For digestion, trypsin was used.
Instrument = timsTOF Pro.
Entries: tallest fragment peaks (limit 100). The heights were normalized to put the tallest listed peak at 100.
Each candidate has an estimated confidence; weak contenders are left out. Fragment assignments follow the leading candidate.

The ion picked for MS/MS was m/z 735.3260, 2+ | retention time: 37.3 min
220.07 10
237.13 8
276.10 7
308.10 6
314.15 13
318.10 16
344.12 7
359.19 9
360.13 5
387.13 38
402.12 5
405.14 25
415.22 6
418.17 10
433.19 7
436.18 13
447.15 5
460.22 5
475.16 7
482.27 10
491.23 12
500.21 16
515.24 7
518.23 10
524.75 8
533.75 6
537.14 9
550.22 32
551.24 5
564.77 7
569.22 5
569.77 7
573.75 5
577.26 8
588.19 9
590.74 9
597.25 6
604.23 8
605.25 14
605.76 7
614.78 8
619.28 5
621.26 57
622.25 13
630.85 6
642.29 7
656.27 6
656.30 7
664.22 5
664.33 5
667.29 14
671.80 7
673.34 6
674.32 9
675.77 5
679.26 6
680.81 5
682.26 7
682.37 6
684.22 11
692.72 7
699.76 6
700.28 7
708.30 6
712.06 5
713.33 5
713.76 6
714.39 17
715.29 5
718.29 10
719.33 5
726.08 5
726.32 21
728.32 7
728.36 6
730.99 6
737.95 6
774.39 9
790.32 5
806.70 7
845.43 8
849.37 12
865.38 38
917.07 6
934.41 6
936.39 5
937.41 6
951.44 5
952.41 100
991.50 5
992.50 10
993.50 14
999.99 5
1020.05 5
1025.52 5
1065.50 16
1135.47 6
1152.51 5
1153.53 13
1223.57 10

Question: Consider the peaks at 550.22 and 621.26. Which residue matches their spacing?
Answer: It works out to 71.04, which fits alanine (A) (residue mass 71.04).

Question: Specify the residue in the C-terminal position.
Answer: K = lysine.

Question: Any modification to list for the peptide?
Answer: Yes, as follows: carbamidomethylation on C11.

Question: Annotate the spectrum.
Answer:
y3: 436.18
y4: 550.22
y5: 621.26
y7: 865.38
y7(2+): 433.19
y8: 952.41
y9: 1065.50
y10: 1152.51
y11: 1223.57
b3: 318.10
b4: 405.14
b5: 518.23
b6: 605.25
b8: 849.37
y3-H2O: 418.17
y5-NH3: 604.23
y8-H2O: 934.41
y9-NH3(2+): 524.75
b4-H2O: 387.13
b5-H2O: 500.21
b7-H2O: 718.29
a6: 577.26
parent-H2O(2+): 726.32
internal ASLS: 359.19

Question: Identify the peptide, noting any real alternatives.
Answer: MDASLSMLANC[+57.0215]EK (probable, 90%)

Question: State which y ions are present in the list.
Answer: y3, y4, y5, y7, y8, y9, y10 and y11.

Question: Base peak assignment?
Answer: The signal at m/z 952.41 is annotated y8: the last 8 residues (SMLANCEK), charge 1+.

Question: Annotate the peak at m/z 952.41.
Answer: m/z 952.41 represents y8, namely the last 8 residues (SMLANCEK), charge 1+.